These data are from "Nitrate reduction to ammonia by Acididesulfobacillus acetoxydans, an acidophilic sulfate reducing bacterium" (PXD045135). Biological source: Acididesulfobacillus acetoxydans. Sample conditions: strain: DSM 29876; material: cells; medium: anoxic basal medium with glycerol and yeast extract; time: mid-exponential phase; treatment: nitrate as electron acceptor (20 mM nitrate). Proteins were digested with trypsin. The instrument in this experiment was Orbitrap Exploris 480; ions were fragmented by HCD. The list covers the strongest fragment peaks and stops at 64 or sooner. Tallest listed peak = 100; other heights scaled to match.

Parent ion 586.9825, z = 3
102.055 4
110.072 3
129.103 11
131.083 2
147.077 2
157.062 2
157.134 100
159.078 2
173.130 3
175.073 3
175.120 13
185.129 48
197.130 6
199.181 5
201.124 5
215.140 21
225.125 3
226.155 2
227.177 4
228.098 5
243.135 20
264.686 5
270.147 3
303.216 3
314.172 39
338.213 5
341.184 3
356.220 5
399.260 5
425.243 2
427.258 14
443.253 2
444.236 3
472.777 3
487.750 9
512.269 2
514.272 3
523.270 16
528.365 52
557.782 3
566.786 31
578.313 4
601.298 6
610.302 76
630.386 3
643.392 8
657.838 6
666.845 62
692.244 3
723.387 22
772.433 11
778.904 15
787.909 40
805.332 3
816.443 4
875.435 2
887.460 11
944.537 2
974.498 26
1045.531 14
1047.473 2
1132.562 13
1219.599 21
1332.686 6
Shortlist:
- AIEILSSASDEDPKKR (confident)
Modifications: none; Molecular formula: C74H127N21O28; Theoretical neutral mass: 1757.9159 Da; Share of listed intensity explained: 92%; Bonds covered: 13 of 15; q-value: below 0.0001; From protein: LexA repressor (lexA, A0A8S0WPI3); Organism: Acididesulfobacillus acetoxydans; Measured neutral mass: 1757.926 Da; Order taken from the database: A1-I2, P13-K14
Peak assignments: 157.134: a2 | 610.302: y11++ | 666.845: y12++ | 528.365: y4 | 185.129: b2 | 787.909: y14++ | 314.172: b3 | 566.786: y10++ | 974.498: y8 | 723.387: y13++ | 1219.599: y11 | 215.140: int IE-CO | 243.135: int IE | 523.270: y9++ | 778.904: y14-H2O++ | 1045.531: y9 | 427.258: b4 | 1132.562: y10 | 175.120: y1 | 887.460: y7 | 772.433: y6 | 487.750: y8++ | 643.392: y5 | 601.298: y11-H2O++ | 1332.686: y12 | 657.838: y12-H2O++ | 356.220: int IEI | 201.124: int LS | 199.181: int IL-CO | 264.686: y4++ | 399.260: a4 | 227.177: int IL | 102.055: imm. E | 173.130: int LS-CO | 557.782: y10-H2O++ | 225.125: int IE-H2O | 175.073: int SS | 444.236: y7++ | 303.216: y2 | 341.184: int DPK | 157.062: int SS-H2O | 159.078: int SA | 131.083: int SA-CO | 443.253: int EILS | 226.155: int PK | 147.077: int SS-CO